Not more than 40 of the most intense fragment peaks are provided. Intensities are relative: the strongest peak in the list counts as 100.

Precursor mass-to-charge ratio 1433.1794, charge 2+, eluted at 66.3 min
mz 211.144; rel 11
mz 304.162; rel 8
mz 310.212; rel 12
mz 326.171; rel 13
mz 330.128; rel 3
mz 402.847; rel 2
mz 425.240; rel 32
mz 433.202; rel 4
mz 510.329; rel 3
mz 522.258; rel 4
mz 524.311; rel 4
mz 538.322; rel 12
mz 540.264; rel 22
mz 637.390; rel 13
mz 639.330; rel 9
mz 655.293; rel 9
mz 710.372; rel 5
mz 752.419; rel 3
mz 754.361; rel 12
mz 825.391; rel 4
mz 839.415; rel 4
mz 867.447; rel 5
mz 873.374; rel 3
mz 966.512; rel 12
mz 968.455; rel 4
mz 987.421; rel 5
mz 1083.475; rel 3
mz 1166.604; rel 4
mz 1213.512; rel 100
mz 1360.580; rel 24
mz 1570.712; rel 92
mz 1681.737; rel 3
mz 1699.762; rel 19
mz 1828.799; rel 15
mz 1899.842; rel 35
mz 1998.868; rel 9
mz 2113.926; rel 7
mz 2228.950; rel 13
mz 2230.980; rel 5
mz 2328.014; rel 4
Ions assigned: y2 +ER = 304.162; y3 +E = 433.202; y6 +NYY = 873.374; y7 +N = 987.421; y9 +PE = 1213.512; y10 +F = 1360.580; y12 +PL = 1570.712; y13 +E = 1699.762; y14 +E = 1828.799; y15 +A = 1899.842; y17 +DV = 2113.926; y18 +D = 2228.950; y19 +V = 2328.014; b4 = 425.240; b5 +L = 538.322; b6 +V = 637.390; b7 +D = 752.419; b8 +D = 867.447; b9 +V = 966.512; b11 +AE = 1166.604; y13-H2O = 1681.737; a5 = 510.329; PL internal = 211.144; PLV internal = 310.212; DPL internal = 326.171; VDD internal = 330.128; PLVDD internal = 540.264; PLVDDV internal = 639.330
Candidates, best first:
  IVDPLVDDVAEEPLFPENNYYEER	high, 99%
Mass error: +1.7 ppm
Bonds covered: 15 of 23
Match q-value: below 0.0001
Protein: Cell division protein FtsZ (ftsZ, B8H080)
Position in protein: 420-443
Precursor neutral mass: 2864.344 Da
Stretches of unproven order: I1-P4, P13-L14, P16-E17, N19-Y21, E23-R24

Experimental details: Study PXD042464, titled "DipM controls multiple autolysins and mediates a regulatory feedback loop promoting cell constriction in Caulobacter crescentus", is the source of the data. The analysed material came from Caulobacter vibrioides. The sample: strain: NA1000 derivative; material: cells; extract: anti-FLAG co-immunoprecipitation after formaldehyde crosslinking. Digestion protease: trypsin. Fragmentation by HCD; spectra measured on Q Exactive Plus.